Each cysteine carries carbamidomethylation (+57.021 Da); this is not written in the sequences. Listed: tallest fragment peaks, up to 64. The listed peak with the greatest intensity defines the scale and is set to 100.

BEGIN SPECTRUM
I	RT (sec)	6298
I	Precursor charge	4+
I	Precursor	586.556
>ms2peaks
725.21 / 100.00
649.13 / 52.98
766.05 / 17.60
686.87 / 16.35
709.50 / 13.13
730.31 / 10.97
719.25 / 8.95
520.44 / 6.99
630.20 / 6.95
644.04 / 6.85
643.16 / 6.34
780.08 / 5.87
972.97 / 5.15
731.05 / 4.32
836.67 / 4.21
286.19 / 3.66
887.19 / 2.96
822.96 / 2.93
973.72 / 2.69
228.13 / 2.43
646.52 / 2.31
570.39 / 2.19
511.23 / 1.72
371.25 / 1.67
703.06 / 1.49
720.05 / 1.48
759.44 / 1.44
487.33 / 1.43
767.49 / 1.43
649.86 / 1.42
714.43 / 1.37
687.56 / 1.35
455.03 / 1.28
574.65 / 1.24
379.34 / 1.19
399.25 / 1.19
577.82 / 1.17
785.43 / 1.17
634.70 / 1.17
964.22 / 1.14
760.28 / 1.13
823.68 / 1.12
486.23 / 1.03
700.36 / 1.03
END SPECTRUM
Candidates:
1. GIDIGDTIVPHTPFTQLSEHR[+10.0083] (secure, 99%)
Modified residues: a heavy SILAC label on R21; Chemical formula: C97[13C]6H161N25[15N]4O33; Share of listed intensity explained: 69%; Cleavages seen: 8 of 20; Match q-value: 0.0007; Protein: Glutamyl-aminopeptidase (NWMN_1638, A0A0H3KH34); Taxon: Staphylococcus aureus; Residues whose order the peaks leave open: G1-I2, P10-R21
Identified fragments:
y19^3+	725.21
y17^3+	649.13
y18^3+	686.87
y12^2+	730.31
y19-H2O^3+	719.25
y16^3+	630.20
y13^2+	780.08
y17^2+	972.97
y14^2+	836.67
b3	286.19
y15^2+	887.19

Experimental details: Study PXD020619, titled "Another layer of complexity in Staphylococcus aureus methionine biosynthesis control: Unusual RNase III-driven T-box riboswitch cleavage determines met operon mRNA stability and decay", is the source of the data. The sample analysed here came from Staphylococcus aureus subsp. aureus str. Newman. The proteins were cleaved with trypsin. Fragmentation: CID. MS2 resolution: low (0.5 m/z tolerance).